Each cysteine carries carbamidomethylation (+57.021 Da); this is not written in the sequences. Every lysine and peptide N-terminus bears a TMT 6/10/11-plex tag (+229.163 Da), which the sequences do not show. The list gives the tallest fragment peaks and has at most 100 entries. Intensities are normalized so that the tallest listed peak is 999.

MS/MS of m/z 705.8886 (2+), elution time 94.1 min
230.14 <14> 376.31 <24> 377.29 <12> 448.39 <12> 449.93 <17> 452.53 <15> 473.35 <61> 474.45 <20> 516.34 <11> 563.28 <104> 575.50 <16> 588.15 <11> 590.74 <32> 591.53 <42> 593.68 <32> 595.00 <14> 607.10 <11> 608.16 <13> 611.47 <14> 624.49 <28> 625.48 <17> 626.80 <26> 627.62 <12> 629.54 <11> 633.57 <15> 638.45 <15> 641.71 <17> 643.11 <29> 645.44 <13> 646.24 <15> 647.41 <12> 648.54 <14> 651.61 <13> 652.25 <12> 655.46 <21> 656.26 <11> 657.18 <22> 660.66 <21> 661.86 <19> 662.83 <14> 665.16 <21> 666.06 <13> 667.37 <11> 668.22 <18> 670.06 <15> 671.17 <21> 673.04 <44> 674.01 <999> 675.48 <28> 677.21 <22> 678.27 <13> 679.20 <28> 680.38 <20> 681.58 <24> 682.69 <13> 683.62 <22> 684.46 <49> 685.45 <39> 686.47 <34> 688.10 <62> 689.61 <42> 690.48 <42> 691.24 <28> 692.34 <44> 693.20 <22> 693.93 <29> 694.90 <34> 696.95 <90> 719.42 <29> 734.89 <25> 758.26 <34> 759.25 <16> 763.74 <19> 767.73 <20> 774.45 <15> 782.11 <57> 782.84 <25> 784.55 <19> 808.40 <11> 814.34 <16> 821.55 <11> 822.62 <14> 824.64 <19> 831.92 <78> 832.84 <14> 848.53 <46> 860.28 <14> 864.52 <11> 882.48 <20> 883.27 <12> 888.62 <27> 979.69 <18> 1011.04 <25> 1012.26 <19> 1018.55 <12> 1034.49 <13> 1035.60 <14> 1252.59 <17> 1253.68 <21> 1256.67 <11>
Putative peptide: FADEPVM(ox)K, 95%
Mods: oxidation on M7; Calculated monoisotopic mass: 1409.7630 Da; Matched intensity: 11%; Bond coverage: 4 of 7; Protein: Cytochrome P450 20A1 (Cyp20a1, Q8BKE6); Location: 389-396; Organism: Mus musculus; Measured neutral mass: 1409.763 Da
Annotation:
376.31  y(1)
563.28  b(3)
692.34  b(4)
693.20  b(4) iso1
696.95  precursor-H2O²⁺
719.42  y(4)
848.53  y(5)
888.62  b(6)

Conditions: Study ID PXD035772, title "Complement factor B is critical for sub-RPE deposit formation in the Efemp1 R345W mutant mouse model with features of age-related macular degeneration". Organism of origin: Mus musculus. The peptides come from proteins digested with trypsin. Mass spectrometer Orbitrap Fusion Lumos, fragmentation CID. Fragment m/z values are accurate only to about 0.5.